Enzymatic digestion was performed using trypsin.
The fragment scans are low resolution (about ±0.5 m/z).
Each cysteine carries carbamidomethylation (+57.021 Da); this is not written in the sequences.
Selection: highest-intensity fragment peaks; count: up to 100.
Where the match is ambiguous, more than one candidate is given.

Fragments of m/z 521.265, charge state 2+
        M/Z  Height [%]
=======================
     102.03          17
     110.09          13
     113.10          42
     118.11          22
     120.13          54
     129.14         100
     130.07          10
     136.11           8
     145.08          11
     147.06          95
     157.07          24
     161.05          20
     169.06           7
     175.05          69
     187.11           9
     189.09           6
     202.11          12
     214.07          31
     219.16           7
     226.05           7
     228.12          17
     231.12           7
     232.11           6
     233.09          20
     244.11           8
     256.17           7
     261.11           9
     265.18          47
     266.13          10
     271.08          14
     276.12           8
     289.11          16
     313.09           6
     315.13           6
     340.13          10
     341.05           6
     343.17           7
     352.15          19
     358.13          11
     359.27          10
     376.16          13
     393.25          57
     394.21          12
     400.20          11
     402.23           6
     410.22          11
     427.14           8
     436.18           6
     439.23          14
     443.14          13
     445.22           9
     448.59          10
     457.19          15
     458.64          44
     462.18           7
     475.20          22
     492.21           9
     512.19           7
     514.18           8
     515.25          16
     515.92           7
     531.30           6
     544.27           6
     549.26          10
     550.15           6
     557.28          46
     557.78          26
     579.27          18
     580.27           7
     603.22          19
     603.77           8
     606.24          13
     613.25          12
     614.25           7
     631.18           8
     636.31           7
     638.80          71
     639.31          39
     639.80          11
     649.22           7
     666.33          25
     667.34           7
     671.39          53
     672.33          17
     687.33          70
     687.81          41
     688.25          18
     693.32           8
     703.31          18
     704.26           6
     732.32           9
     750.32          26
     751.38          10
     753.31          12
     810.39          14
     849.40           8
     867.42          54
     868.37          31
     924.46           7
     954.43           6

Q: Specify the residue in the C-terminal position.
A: Valine, V.

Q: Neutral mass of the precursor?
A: 1040.515 Da; that is (m/z − 1.00728) times 2.

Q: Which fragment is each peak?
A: y1+ +V 118.11, y2+ +F 265.18, y3+ +K 393.25, y4+ +V 492.21, y5+ +S 579.27, y6+ +S 666.33, y7+ +S 753.31, y8+ +G 810.39, y9+ +G 867.42, y10+ +S 954.43, b2+ +SS 175.05, b3+ +G 232.11, b4+ +G 289.11, b5+ +S 376.16, b7+ +SS 550.15, b8+ +V 649.22, b10+ +KF 924.46, y9-H2O+ 849.40, b2-H2O+ 157.07, b3-H2O+ 214.07, b4-H2O+ 271.08, b5-H2O+ 358.13, b6-H2O+ 445.22, b8-H2O+ 631.18, a2+ 147.06, a4+ 261.11, immonium F 120.13, y3+ isotope 394.21, y5+ isotope 580.27, y6+ isotope 667.34, y9+ isotope 868.37

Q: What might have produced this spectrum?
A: SSGGSSSVKFV, probability 99%